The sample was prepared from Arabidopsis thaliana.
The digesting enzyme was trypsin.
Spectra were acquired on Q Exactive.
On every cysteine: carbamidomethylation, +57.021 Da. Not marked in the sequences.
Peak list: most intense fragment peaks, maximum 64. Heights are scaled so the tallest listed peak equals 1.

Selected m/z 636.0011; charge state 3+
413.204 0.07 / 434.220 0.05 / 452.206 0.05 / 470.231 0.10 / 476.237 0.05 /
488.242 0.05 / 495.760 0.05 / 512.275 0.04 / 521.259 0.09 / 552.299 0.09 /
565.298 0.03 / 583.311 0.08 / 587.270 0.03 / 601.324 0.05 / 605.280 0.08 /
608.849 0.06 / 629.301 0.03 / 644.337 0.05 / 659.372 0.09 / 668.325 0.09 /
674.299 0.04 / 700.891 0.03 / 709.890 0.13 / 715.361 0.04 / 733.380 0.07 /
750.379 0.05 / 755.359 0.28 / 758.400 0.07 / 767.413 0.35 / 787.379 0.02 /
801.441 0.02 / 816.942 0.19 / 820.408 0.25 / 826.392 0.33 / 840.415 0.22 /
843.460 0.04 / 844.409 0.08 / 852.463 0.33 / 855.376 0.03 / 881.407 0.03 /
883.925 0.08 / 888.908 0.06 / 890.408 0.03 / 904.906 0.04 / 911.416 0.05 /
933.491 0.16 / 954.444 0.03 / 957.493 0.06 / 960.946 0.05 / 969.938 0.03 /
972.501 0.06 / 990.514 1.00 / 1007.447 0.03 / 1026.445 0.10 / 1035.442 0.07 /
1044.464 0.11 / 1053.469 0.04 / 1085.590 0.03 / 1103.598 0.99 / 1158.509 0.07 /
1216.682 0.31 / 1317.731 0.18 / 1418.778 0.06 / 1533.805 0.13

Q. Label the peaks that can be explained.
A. 476.237 y4; 605.280 y5 +E; 733.380 y6 +K; 820.408 y7 +S; 933.491 y8 +L; 990.514 y9 +G; 495.760 y9²⁺; 1103.598 y10 +L; 552.299 y10²⁺; 1216.682 y11 +I; 608.849 y11²⁺; 1317.731 y12 +T; 659.372 y12²⁺; 1418.778 y13 +T; 709.890 y13²⁺; 1533.805 y14 +D; 767.413 y14²⁺; 816.942 y15²⁺ +V; 852.463 y16²⁺ +A; 587.270 y5-H2O; 715.361 y6-H2O; 972.501 y9-H2O; 1085.590 y10-H2O; 700.891 y13-H2O²⁺; 758.400 y14-H2O²⁺; 843.460 y16-H2O²⁺

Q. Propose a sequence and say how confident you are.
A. {"AMAVDTTILGLSKEEAEK": 0.99}

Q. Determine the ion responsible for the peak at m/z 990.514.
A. m/z 990.514 = y9; the last 9 residues (GLSKEEAEK), charge 1+.

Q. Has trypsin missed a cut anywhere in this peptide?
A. 1 found, after K13.

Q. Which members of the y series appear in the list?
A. y4, y5, y6, y7, y8, y9, y10, y11, y12, y13, y14, y15 and y16.